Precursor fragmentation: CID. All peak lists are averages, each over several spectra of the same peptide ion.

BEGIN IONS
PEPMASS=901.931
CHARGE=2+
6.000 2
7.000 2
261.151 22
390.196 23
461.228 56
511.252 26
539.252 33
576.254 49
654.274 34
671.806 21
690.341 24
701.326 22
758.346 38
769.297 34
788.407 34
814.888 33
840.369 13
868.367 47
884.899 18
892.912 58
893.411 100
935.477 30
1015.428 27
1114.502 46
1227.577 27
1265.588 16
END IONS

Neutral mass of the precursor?
Neutral mass: 1801.847 Da; formula: (m/z − 1.00728) × 2.

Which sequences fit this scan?
SSLNHDDVFVLDAENK (99%)

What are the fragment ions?
261.151 -> y_2, 390.196 -> y_3, 461.228 -> y_4, 511.252 -> a_5, 539.252 -> b_5, 576.254 -> y_5, 654.274 -> b_6, 671.806 -> b_12++, 701.326 -> y_12++, 758.346 -> y_13++, 769.297 -> b_7, 788.407 -> y_7, 814.888 -> y_14++, 840.369 -> a_8, 868.367 -> b_8, 892.912 -> prec-H2O++, 893.411 -> prec-NH3++, 935.477 -> y_8, 1015.428 -> b_9, 1114.502 -> b_10, 1227.577 -> b_11

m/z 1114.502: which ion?
m/z 1114.502: b_10, the first 10 residues (SSLNHDDVFV), charge 1+.

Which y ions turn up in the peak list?
y2, y3, y4, y5, y7, y8, y12, y13 and y14.